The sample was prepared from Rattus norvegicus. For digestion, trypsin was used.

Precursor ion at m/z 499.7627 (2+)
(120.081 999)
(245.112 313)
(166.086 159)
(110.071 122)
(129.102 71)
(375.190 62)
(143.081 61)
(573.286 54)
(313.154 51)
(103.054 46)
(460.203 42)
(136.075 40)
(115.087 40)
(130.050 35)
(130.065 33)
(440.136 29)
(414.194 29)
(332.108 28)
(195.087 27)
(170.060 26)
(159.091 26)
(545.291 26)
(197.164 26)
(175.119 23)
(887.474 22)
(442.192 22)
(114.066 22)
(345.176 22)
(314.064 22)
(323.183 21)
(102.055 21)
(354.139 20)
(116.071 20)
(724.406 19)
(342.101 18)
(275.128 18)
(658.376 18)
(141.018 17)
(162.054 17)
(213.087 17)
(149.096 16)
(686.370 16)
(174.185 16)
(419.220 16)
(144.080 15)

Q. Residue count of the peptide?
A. Length: 8 residues.

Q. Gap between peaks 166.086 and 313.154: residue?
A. The gap is 147.068, which matches phenylalanine (F), residue mass 147.068.

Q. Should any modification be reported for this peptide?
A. Nope.

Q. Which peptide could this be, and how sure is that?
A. KTDDIIFF - 0.98

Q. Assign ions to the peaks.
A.
imm(F) 120.081
y1 166.086
y2 313.154
internal-TDD 332.108
b3 345.176
b4-H2O 442.192
b4 460.203
a5 545.291
b5 573.286
a6 658.376
b6 686.370